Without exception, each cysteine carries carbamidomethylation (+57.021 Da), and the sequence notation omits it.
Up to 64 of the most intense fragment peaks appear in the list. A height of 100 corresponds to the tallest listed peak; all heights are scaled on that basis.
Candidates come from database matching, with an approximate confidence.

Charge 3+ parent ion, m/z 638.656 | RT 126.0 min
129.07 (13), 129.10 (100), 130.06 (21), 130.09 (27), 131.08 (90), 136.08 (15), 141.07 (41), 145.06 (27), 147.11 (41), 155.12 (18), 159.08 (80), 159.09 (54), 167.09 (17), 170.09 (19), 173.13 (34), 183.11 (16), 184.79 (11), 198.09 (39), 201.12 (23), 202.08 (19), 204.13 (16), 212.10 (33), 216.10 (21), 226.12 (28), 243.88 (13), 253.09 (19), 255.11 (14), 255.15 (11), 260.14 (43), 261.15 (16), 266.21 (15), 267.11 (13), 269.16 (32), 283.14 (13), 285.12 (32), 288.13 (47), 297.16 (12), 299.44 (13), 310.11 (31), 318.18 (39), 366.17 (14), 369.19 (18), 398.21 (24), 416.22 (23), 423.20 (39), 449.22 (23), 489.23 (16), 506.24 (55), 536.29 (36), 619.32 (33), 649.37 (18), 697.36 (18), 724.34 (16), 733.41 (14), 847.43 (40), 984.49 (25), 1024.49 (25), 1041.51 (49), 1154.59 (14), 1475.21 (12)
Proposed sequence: ASGGTVTWLGHDLLGMGNK
Confidence in the match: 99%
Modified residues: none | Elemental formula: C83H132N24O26S | Monoisotopic mass: 1912.9465 Da | Matched intensity: 67% | Backbone bonds with an ion: 12 of 18 | Protein's organism: Proteus mirabilis | Stretches of unproven order: A1-S2, G4-W8, D12-L13
Ions assigned:
ion	m/z
y1-H2O	129.10
y1-NH3	130.09
y2²⁺	131.08
b2-H2O	141.07
int SG	145.06
y1	147.11
b2	159.08
W immonium	159.09
int TV-CO	173.13
int TV-H2O	183.11
b3-H2O	198.09
int TV	201.12
int SGG	202.08
b3	216.10
int HD	253.09
b4-H2O	255.11
int TW-CO	260.14
y2	261.15
int TW	288.13
int GHD	310.11
y3	318.18
int LGHD	423.20
y4	449.22
y5	506.24
y6	619.32
y8	847.43
y9	984.49
y10-NH3	1024.49
y10	1041.51
y11	1154.59

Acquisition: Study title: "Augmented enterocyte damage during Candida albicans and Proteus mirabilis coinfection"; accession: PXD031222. Organisms in this study: Candida albicans and Proteus mirabilis HI4320. Conditions of this sample: strain: HI4320; medium: KBM cell culture medium; treatment: none (unconditioned medium); time: 5 h. The digestion used trypsin. Source instrument: Q Exactive HF.